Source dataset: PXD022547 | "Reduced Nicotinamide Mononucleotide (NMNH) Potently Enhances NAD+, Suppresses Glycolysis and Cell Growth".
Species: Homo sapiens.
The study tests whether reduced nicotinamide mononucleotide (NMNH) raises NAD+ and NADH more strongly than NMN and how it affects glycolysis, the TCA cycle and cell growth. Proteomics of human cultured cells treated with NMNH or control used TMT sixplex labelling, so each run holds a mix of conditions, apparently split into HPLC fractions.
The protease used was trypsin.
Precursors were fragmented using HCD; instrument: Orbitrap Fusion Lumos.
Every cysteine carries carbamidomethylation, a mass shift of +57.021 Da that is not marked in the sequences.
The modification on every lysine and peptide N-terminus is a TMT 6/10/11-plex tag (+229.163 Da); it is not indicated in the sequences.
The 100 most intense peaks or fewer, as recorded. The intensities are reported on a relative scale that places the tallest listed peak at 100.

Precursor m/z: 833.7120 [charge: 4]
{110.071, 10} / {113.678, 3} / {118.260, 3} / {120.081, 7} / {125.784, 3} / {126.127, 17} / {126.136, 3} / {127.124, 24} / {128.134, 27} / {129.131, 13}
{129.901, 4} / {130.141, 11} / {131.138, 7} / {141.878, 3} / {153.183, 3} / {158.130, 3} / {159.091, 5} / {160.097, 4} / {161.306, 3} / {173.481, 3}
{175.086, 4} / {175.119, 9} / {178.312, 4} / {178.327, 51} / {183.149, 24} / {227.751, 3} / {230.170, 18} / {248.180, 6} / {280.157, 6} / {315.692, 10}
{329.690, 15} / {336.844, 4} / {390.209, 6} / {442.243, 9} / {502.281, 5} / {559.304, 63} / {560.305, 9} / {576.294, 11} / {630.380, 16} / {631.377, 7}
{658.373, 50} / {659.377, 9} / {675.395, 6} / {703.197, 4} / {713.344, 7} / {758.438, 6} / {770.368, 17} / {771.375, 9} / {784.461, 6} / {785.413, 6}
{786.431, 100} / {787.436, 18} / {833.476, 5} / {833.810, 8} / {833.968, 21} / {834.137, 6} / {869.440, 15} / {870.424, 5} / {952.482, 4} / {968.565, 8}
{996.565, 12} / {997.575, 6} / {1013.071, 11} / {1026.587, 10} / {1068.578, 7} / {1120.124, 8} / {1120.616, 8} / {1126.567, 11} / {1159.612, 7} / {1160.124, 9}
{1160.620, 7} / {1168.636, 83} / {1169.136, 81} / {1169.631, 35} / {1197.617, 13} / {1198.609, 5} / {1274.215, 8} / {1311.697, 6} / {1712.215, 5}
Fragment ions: 110.071 (imm. H), 126.127 (reporter), 126.136 (reporter), 127.124 (reporter), 128.134 (reporter), 129.131 (reporter), 130.141 (reporter), 131.138 (reporter), 159.091 (imm. W), 175.119 (y1), 230.170 (tag ion), 390.209 (y4), 502.281 (b3), 559.304 (b4), 560.305 (b4 iso1), 576.294 (y5), 630.380 (a5), 658.373 (b5), 659.377 (b5 iso1), 713.344 (y6), 758.438 (a6), 770.368 (y7), 771.375 (y7 iso1), 786.431 (b6), 787.436 (b6 iso1), 869.440 (y8), 996.565 (b8), 997.575 (b8 iso1), 1120.124 (y20++), 1126.567 (y11), 1159.612 (y21-H2O++), 1160.124 (y21-H2O++ iso1), 1160.620 (y21-H2O++ iso2), 1168.636 (y21++), 1169.136 (y21++ iso1), 1169.631 (y21++ iso2), 1197.617 (y12)
Leading candidate: SQGGVQPIPSQGGKLEIAGTVVGHWAGSR 0.99
PTMs: only the fixed ones | Formula: C141[13C]8H241N41[15N]2O43 | Calculated mass: 3330.8203 Da | Cleavages seen: 14 of 28 | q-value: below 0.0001 | Neutral mass: 3330.819 Da | Stretches of unproven order: S1-G3, P7-I8, S10-I17, G19-V21, A26-S28